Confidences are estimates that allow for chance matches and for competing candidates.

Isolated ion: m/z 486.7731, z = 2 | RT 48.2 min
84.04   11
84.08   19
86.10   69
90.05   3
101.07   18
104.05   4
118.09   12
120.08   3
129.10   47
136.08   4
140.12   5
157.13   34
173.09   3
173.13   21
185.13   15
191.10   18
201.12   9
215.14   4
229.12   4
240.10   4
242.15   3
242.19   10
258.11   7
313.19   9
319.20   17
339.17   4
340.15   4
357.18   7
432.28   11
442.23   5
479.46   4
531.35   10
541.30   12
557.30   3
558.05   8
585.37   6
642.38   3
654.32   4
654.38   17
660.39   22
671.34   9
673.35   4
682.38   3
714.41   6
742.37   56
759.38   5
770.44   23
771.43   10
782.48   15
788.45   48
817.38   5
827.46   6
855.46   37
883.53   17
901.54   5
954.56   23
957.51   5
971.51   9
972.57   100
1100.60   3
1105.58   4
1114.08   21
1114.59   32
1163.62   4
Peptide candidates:
1. KLDAENAIV (prob. 0.98)
From protein: Nucleolysin TIAR (TIAL1, Q01085); Position in protein: 148-156; Organism: Homo sapiens; Precursor neutral mass: 971.532 Da; Order taken from the database: K1-L2, D3-E5
Identified fragments: 84.04 [imm E-H2O]; 84.08 [imm K-NH3]; 86.10 [imm L/I]; 118.09 [y1]; 242.19 [b2]; 557.30 [b5]; 654.32 [b6-NH3]; 671.34 [b6]; 742.37 [b7]; 827.46 [a8]; 855.46 [b8]
Further peaks fit a co-eluting peptide: ALQEVLKTA (2+), giving 90.05 [y1]; 185.13 [b2]; 191.10 [y2]; 313.19 [b3]; 319.20 [y3]; 432.28 [y4]; 442.23 [b4]; 531.35 [y5]; 541.30 [b5]; 654.38 [b6]; 660.39 [y6]; 782.48 [b7]; 788.45 [y7]; 883.53 [b8]; 901.54 [y8]

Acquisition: The sample was taken from Homo sapiens. Conditions of this sample: run type: fraction series; strain: SK-N-MC expressing HLA-A*02:01; material: cells; health: Ewing sarcoma; treatment: untreated; extract: HLA class I peptides (bb7.2 immunoprecipitation); fraction: 7. Take into account that no protease digestion was applied to these peptides. Note that the instrument was Orbitrap Fusion.